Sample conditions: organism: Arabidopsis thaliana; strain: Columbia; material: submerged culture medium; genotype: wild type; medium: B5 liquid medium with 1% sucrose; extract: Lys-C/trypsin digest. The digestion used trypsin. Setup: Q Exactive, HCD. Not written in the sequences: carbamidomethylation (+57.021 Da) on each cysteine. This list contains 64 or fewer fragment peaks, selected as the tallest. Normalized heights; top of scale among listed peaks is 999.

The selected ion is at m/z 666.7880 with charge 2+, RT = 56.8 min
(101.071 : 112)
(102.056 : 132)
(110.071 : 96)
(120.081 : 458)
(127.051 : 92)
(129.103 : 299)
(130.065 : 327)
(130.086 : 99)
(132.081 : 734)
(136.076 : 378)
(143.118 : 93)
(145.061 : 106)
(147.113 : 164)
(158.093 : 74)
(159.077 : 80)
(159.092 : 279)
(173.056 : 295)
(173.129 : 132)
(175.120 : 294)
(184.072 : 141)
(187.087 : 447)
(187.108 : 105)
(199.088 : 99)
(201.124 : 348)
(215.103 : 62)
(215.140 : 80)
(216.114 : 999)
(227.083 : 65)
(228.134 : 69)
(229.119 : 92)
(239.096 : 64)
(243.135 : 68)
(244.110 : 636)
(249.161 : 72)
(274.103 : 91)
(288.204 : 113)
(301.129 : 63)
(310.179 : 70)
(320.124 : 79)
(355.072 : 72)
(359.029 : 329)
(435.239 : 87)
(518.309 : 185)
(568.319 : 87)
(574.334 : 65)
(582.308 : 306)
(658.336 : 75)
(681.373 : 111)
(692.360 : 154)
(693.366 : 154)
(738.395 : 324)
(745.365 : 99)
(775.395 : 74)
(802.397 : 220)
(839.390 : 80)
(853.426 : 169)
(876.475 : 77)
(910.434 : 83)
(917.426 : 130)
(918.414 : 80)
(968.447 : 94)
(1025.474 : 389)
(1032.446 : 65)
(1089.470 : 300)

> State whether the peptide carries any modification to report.
Modified: yes (oxidation on M9).

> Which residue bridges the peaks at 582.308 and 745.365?
The residue matching the gap of 163.057 is tyrosine (Y), residue mass 163.063.

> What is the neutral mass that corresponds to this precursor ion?
1331.561 Da, the result of (m/z minus 1.00728) times 2.

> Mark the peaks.
120.081 imm(F) | 136.076 imm(Y) | 158.093 y1-NH3 | 159.092 imm(W) | 175.120 y1 | 216.114 a2 | 244.110 b2 | 288.204 y2 | 301.129 b3 | 435.239 y3 | 518.309 y4-CH4SO | 582.308 y4 | 681.373 y5-CH4SO | 738.395 y6-CH4SO | 745.365 y5 | 802.397 y6 | 853.426 y7-CH4SO | 917.426 y7 | 968.447 y8-CH4SO | 1025.474 y9-CH4SO | 1032.446 y8 | 1089.470 y9

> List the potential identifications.
GWGDDGYFM(ox)IR
Probability correct: 99%

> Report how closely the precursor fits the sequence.
The calculated value is m/z 666.7875, and the resulting error is +0.7 ppm.

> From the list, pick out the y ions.
y1, y2, y3, y4, y5, y6, y7, y8 and y9.